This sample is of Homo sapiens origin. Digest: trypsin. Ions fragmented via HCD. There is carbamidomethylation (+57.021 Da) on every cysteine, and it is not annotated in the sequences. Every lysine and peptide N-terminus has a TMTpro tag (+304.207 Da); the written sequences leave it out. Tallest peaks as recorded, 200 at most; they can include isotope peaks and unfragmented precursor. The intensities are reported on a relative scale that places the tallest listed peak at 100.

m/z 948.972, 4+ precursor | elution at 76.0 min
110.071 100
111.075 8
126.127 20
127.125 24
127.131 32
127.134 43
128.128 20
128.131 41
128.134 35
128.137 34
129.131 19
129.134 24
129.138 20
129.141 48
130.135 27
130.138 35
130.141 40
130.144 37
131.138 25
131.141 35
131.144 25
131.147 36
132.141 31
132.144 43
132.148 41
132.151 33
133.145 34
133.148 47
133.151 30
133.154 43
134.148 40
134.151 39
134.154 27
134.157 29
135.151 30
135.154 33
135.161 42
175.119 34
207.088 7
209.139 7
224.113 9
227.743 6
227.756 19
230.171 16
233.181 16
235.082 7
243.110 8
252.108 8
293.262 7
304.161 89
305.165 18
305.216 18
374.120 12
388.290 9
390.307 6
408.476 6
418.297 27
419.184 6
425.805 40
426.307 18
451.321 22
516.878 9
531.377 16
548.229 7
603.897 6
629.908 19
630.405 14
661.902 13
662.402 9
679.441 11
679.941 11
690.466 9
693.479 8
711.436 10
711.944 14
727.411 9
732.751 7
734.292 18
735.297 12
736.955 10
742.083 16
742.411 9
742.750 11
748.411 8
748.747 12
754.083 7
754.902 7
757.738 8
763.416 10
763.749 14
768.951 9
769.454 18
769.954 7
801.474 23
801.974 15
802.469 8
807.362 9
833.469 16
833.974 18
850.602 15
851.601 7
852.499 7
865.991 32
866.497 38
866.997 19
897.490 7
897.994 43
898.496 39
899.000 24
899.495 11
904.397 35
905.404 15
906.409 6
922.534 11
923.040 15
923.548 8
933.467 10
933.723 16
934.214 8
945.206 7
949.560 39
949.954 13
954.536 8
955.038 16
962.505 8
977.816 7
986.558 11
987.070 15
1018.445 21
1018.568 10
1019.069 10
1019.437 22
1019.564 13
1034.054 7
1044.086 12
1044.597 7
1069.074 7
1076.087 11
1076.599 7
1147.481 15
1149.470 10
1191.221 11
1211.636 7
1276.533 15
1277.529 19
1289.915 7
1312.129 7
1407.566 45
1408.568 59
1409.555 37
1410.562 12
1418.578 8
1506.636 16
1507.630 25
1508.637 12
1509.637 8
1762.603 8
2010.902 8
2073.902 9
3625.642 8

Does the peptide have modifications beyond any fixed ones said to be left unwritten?
Yes, the peptide bears oxidation on M5.

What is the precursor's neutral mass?
Using (m/z − 1.00728) × 4, the mass is 3791.859 Da.

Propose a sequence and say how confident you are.
LKPLM[Oxidation]DVDEEIQNHVMEENGIGEEDER
Confidence: 0.99

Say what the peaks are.
175.119 (y1) | 304.161 (y2) | 419.184 (y3) | 548.229 (y4) | 734.292 (y6) | 904.397 (y8) | 1018.445 (y9) | 1147.481 (y10) | 1276.533 (y11) | 1407.566 (y12) | 1506.636 (y13) | 418.297 (b1) | 850.602 (b2) | 425.805 (b2^2) | 661.902 (b6^2) | 711.436 (b7^2) | 768.951 (b8^2) | 833.469 (b9^2) | 897.994 (b10^2) | 954.536 (b11^2) | 1018.568 (b12^2) | 390.307 (a1) | 224.113 (internal NH-CO) | 243.110 (internal QN) | 252.108 (internal NH) | 374.120 (internal DEE) | 110.071 (Imm-H) | 305.216 (cleaved tag) | 126.127 (reporter) | 127.125 (reporter) | 127.131 (reporter) | 127.134 (reporter) | 128.128 (reporter) | 128.131 (reporter) | 128.134 (reporter) | 128.137 (reporter) | 129.131 (reporter) | 129.134 (reporter) | 129.138 (reporter) | 129.141 (reporter) | 130.135 (reporter) | 130.138 (reporter) | 130.141 (reporter) | 130.144 (reporter) | 131.138 (reporter) | 131.141 (reporter) | 131.144 (reporter) | 131.147 (reporter) | 132.141 (reporter) | 132.144 (reporter) | 132.148 (reporter) | 132.151 (reporter) | 133.145 (reporter) | 133.148 (reporter) | 133.151 (reporter) | 133.154 (reporter) | 134.148 (reporter) | 134.151 (reporter) | 134.154 (reporter) | 134.157 (reporter) | 135.151 (reporter) | 135.154 (reporter) | 135.161 (reporter) | 111.075 (Imm-H+i) | 305.165 (y2+i) | 426.307 (b2^2+i) | 662.402 (b6^2+i) | 711.944 (b7^2+i) | 735.297 (y6+i) | 833.974 (b9^2+i) | 851.601 (b2+i) | 898.496 (b10^2+i) | 899.000 (b10^2+2i) | 899.495 (b10^2+3i) | 905.404 (y8+i) | 906.409 (y8+2i) | 955.038 (b11^2+i) | 1019.069 (b12^2+i) | 1019.564 (b12^2+2i) | 1277.529 (y11+i) | 1408.568 (y12+i) | 1507.630 (y13+i) | 1508.637 (y13+2i) | 1509.637 (y13+3i)

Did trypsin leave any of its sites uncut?
No missed sites.